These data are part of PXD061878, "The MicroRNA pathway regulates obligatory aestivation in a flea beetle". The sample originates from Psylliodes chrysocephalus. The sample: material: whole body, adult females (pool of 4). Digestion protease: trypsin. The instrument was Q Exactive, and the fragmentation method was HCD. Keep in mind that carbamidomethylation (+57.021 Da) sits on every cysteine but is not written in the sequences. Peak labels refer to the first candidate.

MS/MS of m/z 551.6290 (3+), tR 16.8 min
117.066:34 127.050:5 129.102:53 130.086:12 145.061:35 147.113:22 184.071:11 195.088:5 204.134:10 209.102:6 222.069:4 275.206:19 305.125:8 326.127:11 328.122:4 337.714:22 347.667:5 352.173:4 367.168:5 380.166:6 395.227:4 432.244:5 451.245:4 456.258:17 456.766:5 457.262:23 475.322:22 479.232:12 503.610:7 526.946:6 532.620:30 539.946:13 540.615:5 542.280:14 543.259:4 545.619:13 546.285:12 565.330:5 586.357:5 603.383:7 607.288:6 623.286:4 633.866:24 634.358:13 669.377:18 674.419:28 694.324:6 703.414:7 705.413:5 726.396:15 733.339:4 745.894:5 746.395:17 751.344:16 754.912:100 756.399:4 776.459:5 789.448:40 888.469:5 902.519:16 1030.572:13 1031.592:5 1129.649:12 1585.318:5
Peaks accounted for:
mz,ion
147.11,y_1+
275.21,y_2+
475.32,y_4+
603.38,y_5+
674.42,y_6+
337.71,y_6++
789.45,y_7+
395.23,y_7++
902.52,y_8+
1030.57,y_9+
1129.65,y_10+
565.33,y_10++
633.87,y_11++
669.38,y_12++
726.40,y_13++
754.91,y_14++
503.61,y_14+++
532.62,y_15+++
145.06,b_2+
623.29,b_7+
751.34,b_8+
129.10,y_1-H2O+
130.09,y_1-NH3+
586.36,y_5-NH3+
745.89,y_14-H2O++
746.40,y_14-NH3++
127.05,b_2-H2O+
184.07,b_3-H2O+
733.34,b_8-H2O+
367.17,b_8-H2O++
117.07,a_2+
545.62,precursor-H2O+++
209.10,int(AH)
380.17,int(GNAH)
Possible sequences:
  GSGNAHVQIDAQSIKK (99%)
Theoretical neutral mass: 1651.8642 Da
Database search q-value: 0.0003
Protein match: Apolipophorin (PSYICH_LOCUS3168, A0A9P0CET2)
Position in protein: 1437-1452
Species: Psylliodes chrysocephalus
Observed mass: 1651.865 Da
Order not fixed by the main ion series: S13-I14